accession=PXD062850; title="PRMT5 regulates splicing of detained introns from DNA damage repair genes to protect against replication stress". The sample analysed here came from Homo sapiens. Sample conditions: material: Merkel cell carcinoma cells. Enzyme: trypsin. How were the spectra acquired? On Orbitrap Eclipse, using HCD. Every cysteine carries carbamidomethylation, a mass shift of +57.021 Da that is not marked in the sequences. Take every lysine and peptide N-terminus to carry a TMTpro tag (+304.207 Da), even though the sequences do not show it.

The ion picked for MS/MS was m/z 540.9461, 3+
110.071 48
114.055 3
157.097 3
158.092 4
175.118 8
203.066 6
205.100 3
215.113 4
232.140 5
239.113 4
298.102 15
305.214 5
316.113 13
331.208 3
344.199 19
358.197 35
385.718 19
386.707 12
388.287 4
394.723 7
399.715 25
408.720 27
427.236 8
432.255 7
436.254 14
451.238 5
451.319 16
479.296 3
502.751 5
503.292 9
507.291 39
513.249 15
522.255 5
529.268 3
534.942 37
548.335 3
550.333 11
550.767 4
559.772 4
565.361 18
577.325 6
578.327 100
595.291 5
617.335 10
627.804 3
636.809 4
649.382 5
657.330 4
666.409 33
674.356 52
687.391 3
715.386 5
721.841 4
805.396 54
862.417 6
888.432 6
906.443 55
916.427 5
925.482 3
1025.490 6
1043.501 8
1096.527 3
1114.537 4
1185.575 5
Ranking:
#1 MAAHTMGNATVGR 99%
Elemental formula: C60[13C]7H114N20[15N]2O20S2; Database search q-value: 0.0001; Source protein: Lamina-associated polypeptide 2, isoform alpha (TMPO, P42166); Location: 638-650; Taxon: Homo sapiens; Precursor neutral mass: 1619.816 Da; Residues the ladder does not order: none
Assigned peaks: immonium H (110.071), internal VG (157.097), y1-NH3 (158.092), y1 (175.118), y2-NH3 (215.113), y2 (232.140), internal HT (239.113), cleaved tag (305.214), y3 (331.208), b4++ (358.197), b5-H2O++ (399.715), b5++ (408.720), y4 (432.255), b1 (436.254), a2 (479.296), b7++ (502.751), y5 (503.292), b2 (507.291), y10-H2O++ (513.249), y10++ (522.255), prec-H2O+++ (534.942), a3 (550.333), b8-H2O++ (550.767), b8++ (559.772), b3 (578.327), b9++ (595.291), y6 (617.335), b10-H2O++ (636.809), y7-NH3 (657.330), y7 (674.356), a4 (687.391), b4 (715.386), y8 (805.396), y9-H2O (888.432), y9 (906.443), y10-H2O (1025.490), y10 (1043.501), y11-H2O (1096.527), y11 (1114.537), y12 (1185.575)